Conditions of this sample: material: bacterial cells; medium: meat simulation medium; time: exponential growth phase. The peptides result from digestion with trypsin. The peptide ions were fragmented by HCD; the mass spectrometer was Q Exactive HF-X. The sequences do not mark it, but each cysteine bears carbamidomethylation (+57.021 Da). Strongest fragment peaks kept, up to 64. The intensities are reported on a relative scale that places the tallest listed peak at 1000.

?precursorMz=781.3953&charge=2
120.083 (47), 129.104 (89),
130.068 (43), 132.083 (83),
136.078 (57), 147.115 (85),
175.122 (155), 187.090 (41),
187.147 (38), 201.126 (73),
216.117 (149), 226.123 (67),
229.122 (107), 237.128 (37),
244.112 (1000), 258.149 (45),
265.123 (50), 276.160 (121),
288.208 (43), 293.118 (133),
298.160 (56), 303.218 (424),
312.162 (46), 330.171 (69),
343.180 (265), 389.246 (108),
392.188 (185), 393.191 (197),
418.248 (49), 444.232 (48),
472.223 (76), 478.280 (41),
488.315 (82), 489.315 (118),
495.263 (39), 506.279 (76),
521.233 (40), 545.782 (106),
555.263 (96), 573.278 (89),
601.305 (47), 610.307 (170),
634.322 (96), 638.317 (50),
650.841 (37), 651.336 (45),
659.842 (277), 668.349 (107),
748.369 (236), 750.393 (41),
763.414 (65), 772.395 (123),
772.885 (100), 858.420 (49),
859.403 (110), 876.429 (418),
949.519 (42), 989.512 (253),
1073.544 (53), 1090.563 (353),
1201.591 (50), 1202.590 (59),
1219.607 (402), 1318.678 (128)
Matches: {"GWVETIQNSEDKR": "99%"}
Modifications: none | Calculated mass: 1560.7532 Da | Precursor error: +14.6 ppm | Explained intensity: 74% | Bond coverage: 10 of 12 | Order not fixed by the main ion series: G1-W2, S9-E10
Fragment assignments: 244.112 -> b2 | 303.218 -> y2 | 876.429 -> y7 | 1219.607 -> y10 | 1090.563 -> y9 | 659.842 -> y11²⁺ | 343.180 -> b3 | 989.512 -> y8 | 748.369 -> y6 | 610.307 -> y10²⁺ | 175.122 -> y1 | 216.117 -> a2 | 1318.678 -> y11 | 772.395 -> parent-H2O²⁺ | 859.403 -> y7-NH3 | 229.122 -> internal VE | 668.349 -> b6-H2O | 545.782 -> y9²⁺ | 772.885 -> parent-NH3²⁺ | 634.322 -> y5 | 555.263 -> b5-H2O | 573.278 -> b5 | 472.223 -> b4 | 201.126 -> internal VE-CO | 330.171 -> internal VET | 1202.590 -> y10-NH3 | 1073.544 -> y9-NH3 | 1201.591 -> y10-H2O | 858.420 -> y7-H2O | 418.248 -> y3 | 444.232 -> a4 | 601.305 -> y10-H2O²⁺ | 312.162 -> internal VET-H2O | 651.336 -> y11-NH3²⁺ | 495.263 -> y8²⁺ | 650.841 -> y11-H2O²⁺